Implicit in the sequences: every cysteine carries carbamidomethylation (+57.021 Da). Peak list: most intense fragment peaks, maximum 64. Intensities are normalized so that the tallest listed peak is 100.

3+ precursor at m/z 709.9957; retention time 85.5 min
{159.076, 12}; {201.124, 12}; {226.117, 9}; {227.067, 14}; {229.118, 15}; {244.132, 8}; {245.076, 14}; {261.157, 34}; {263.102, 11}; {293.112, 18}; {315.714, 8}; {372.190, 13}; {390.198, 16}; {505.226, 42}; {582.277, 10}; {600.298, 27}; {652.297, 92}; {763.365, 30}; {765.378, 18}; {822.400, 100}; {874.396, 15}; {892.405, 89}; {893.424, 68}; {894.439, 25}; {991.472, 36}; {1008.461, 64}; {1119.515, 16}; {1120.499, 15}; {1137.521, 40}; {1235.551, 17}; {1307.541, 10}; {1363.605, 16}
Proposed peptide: GKGDLEYEVEDAGLFDENK
Estimated confidence: near certain
Other contenders: none close
Mods: none; Molecular formula: C92H138N22O36; Share of listed intensity explained: 91%; Cleavages seen: 12 of 18; Source protein: Mannosylglycerate hydrolase MGH1-like glycoside hydrolase domain-containing protein (RvY_13039-1, A0A1D1VLK7); Protein positions: 154-172; Taxon: Ramazzottius varieornatus
Ions assigned:
{159.076, 12} (unassigned); {201.124, 12} (int. DL-CO); {226.117, 9} (b3-NH3); {227.067, 14} (int. ED-H2O); {229.118, 15} (int. DL); {244.132, 8} (y2-NH3); {245.076, 14} (int. ED); {261.157, 34} (y2); {263.102, 11} (int. FD); {293.112, 18} (int. EY); {315.714, 8} (unassigned); {372.190, 13} (y3-H2O); {390.198, 16} (y3); {505.226, 42} (y4); {582.277, 10} (unassigned); {600.298, 27} (b6); {652.297, 92} (y5); {763.365, 30} (b7); {765.378, 18} (y6); {822.400, 100} (y7); {874.396, 15} (b8-H2O); {892.405, 89} (b8); {893.424, 68} (y8); {894.439, 25} (unassigned); {991.472, 36} (b9); {1008.461, 64} (y9); {1119.515, 16} (unassigned); {1120.499, 15} (b10); {1137.521, 40} (y10); {1235.551, 17} (b11); {1307.541, 10} (unassigned); {1363.605, 16} (b13)

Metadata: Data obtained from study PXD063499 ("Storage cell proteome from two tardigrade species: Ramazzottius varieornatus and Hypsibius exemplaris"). The study's record names Ramazzottius varieornatus and Hypsibius exemplaris. Sample details: material: storage cells; treatment: starved 48 h. Peptides were produced with trypsin as the protease. Measured on Orbitrap Exploris 480 (HCD).